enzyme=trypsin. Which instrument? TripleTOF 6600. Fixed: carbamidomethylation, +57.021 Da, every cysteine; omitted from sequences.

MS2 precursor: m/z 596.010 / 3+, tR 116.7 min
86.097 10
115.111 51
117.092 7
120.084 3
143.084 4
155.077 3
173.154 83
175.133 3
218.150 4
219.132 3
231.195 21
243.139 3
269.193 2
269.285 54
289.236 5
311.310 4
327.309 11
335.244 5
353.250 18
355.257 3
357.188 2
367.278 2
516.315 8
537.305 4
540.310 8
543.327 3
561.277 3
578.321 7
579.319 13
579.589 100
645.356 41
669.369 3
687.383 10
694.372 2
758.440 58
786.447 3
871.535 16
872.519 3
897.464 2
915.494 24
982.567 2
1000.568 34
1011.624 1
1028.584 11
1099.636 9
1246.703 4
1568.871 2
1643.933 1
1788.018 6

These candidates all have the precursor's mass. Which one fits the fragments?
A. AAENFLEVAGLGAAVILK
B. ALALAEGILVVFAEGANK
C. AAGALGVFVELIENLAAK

C. The b and y ion matches total 2 for A, 0 for B and 15 for C.

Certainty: 99%
Explained peaks: 218.150 y2; 516.315 y5; 645.356 y6; 758.440 y7; 1000.568 y9; 1099.636 y10; 1246.703 y11; 1643.933 y16; 143.084 b2; 540.310 b7; 687.383 b8; 786.447 b9; 915.494 b10; 1028.584 b11; 1568.871 b16; 982.567 y9-H2O; 669.369 b8-H2O; 86.097 L/I immonium